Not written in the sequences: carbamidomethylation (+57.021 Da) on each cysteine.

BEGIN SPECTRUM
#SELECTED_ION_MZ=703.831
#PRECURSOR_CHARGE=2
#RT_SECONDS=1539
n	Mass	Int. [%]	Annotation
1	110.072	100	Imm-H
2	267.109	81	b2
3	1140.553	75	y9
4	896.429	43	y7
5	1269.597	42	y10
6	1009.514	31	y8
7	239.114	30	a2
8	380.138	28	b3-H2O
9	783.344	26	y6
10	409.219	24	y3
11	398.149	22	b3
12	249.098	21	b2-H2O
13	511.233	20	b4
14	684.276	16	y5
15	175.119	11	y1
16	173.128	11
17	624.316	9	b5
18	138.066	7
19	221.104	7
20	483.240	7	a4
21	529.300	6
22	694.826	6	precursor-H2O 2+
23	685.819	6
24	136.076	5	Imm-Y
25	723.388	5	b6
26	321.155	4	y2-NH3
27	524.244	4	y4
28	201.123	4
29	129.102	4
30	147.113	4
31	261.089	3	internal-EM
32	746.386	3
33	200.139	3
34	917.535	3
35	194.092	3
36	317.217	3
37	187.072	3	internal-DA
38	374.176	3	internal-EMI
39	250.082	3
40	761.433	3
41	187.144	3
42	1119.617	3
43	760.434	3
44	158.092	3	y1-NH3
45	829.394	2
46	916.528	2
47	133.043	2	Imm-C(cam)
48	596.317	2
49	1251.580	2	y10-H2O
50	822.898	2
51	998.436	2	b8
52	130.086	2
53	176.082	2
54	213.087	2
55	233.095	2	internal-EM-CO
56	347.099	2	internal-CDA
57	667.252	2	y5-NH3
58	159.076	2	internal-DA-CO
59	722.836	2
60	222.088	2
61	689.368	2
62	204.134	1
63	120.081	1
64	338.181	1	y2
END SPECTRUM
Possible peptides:
* HEMILVCDAYR [99%]
Calculated mass: 1405.6482 Da
Backbone bonds with an ion: 10 of 10
Observed mass: 1405.647 Da
Residues the ladder does not order: none

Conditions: The specimen is from Homo sapiens. Sample details: run type: fraction series; strain: Hep3B; material: cells; health: hepatocellular carcinoma; method: Q Exactive, data-dependent LC-MS/MS; fraction: fraction 2. The fragmentation method was HCD.